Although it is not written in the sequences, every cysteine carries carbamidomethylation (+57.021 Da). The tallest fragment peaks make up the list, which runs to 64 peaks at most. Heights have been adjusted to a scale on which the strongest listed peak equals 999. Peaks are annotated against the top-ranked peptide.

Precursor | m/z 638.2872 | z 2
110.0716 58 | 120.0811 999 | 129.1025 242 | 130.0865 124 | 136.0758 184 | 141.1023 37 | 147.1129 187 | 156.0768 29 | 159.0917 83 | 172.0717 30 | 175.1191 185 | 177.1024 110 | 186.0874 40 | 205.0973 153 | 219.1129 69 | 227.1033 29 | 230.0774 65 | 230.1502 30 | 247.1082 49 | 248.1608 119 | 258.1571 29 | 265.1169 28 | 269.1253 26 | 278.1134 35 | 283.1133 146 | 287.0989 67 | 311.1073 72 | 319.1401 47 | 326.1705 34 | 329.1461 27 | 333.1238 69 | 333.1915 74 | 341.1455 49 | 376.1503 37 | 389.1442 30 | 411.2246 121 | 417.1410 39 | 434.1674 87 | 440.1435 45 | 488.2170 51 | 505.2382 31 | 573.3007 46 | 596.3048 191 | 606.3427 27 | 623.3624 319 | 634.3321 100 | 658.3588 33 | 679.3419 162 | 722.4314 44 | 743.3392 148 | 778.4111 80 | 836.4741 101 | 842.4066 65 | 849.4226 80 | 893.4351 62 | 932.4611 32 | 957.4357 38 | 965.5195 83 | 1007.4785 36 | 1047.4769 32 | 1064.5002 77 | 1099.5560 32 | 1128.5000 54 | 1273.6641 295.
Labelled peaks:
147.1129,y1
248.1608,y2
411.2246,y3
596.3048,y5
743.3392,y6
842.4066,y7
957.4357,y8
1128.5000,y10
205.0973,b2
319.1401,b3
434.1674,b4
129.1025,y1-H2O
130.0865,y1-NH3
230.1502,y2-H2O
679.3419,y6-CH4SO
778.4111,y7-CH4SO
893.4351,y8-CH4SO
1007.4785,y9-CH4SO
1064.5002,y10-CH4SO
417.1410,b4-NH3
177.1024,a2
172.0717,int GN
186.0874,int GQ
230.0774,int ND
247.1082,int YT-H2O
265.1169,int YT
287.0989,int GND
329.1461,int NDV
333.1238,int M[Oxidation]GQ
120.0811,imm(F)
136.0758,imm(Y)
Top hit: FGNDVM[Oxidation]GQYTK
Estimated confidence: 0.99
Modified residues: oxidation on M6 | Calculated monoisotopic mass: 1274.5601 Da | Neutral mass: 1274.560 Da | Order not shown by the fragments: G7-Q8

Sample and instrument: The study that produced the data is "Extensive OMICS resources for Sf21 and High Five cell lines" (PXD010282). Organisms in this study: Spodoptera frugiperda and Trichoplusia ni. Recorded for this sample: strain: Sf21; material: cells; extract: tryptic peptides, high pH reversed-phase prefractionated; method: MaxQuant Andromeda peak list, HCD FTMS. Digestion protease: trypsin. Where isotope peaks gave a fragment's charge, it was converted to its singly charged m/z.